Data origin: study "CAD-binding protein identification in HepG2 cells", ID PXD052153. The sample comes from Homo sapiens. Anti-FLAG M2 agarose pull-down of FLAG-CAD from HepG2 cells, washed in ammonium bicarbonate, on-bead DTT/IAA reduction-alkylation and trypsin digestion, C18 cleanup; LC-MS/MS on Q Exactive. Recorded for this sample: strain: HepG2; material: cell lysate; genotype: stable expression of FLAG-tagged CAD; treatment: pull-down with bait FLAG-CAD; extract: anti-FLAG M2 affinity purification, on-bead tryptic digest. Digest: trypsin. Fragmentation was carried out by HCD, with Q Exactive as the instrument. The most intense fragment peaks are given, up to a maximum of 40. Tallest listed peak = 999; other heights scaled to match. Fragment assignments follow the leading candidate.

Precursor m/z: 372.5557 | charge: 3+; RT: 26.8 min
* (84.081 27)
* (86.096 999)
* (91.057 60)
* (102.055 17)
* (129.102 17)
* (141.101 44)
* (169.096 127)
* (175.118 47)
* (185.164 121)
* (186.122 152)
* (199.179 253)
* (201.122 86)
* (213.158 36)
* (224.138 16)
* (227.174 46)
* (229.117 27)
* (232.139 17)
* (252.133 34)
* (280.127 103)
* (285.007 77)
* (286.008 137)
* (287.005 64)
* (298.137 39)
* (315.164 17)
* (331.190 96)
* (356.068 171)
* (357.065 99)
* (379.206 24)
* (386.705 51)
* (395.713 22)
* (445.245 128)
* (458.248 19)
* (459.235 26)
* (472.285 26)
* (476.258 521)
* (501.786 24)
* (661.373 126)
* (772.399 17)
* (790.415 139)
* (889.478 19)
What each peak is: 175.12: y1+ +R, 232.14: y2+ +G, 379.21: y3+ +F, 476.26: y4+ +P, 661.37: y5+ +K(cam), 331.19: y5++, 790.42: y6+ +E, 395.71: y6++, 889.48: y7+ +V, 445.25: y7++, 501.79: y8++ +I, 227.17: b2+ +II, 458.25: y4-H2O+, 459.24: y4-NH3+, 772.40: y6-H2O+, 386.71: y6-H2O++, 199.18: a2+, 185.16: int. IV-CO, 201.12: int. VE-CO, 213.16: int. IV, 229.12: int. VE, 315.16: int. EK(cam), 86.10: imm L/I, 102.06: imm E
Proposed peptides:
#1 IIVEK(cam)PFGR [90%]
Modifications: carbamidomethylation on K5
Calculated monoisotopic mass: 1114.6499 Da
Precursor mass error: -4.1 ppm
Explained intensity: 71%
Bond coverage: 8 of 8
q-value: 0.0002
Measured neutral mass: 1114.645 Da
Order not fixed by the main ion series: none